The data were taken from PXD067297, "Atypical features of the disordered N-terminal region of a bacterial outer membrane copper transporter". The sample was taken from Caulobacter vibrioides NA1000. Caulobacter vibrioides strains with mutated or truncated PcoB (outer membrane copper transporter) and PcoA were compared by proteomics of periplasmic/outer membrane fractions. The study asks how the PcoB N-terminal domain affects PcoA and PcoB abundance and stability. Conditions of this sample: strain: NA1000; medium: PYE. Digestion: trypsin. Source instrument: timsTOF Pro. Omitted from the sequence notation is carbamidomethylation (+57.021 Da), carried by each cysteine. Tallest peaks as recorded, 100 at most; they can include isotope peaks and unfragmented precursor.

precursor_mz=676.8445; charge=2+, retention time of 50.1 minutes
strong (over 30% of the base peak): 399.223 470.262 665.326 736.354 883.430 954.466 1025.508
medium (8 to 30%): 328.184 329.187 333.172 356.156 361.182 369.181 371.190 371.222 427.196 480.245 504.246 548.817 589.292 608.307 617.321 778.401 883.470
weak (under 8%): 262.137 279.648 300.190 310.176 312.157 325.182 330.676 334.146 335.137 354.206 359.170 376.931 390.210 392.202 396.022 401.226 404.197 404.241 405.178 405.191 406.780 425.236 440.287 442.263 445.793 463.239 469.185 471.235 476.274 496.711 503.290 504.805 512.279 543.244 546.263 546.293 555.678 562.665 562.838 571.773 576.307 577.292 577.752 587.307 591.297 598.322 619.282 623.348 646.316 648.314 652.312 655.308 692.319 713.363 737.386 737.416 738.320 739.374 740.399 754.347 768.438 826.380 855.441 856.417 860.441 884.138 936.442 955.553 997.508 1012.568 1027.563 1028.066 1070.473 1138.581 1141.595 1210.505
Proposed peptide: DVLAAFAGQFADK (99%)
PTMs: none
Chemical formula: C62H93N15O19
Calculated monoisotopic mass: 1351.6772 Da
Mass error: -2.0 ppm
Share of listed intensity explained: 53%
Bond coverage: 10 of 12
Protein match: DUF4440 domain-containing protein (CCNA_01138, A0A0H3C5P9)
Protein positions: 50-62
Measured neutral mass: 1351.674 Da
What each peak is:
m/z 262.137: y2
m/z 333.172: y3
m/z 480.245: y4
m/z 608.307: y5
m/z 665.326: y6
m/z 736.354: y7
m/z 883.430: y8
m/z 954.466: y9
m/z 1025.508: y10
m/z 1138.581: y11
m/z 328.184: b3
m/z 399.223: b4
m/z 470.262: b5
m/z 617.321: b6
m/z 936.442: y9-H2O
m/z 504.246: y10-H2O++
m/z 310.176: b3-H2O
m/z 855.441: b9-H2O
m/z 856.417: b9-NH3
m/z 300.190: a3
m/z 442.263: a5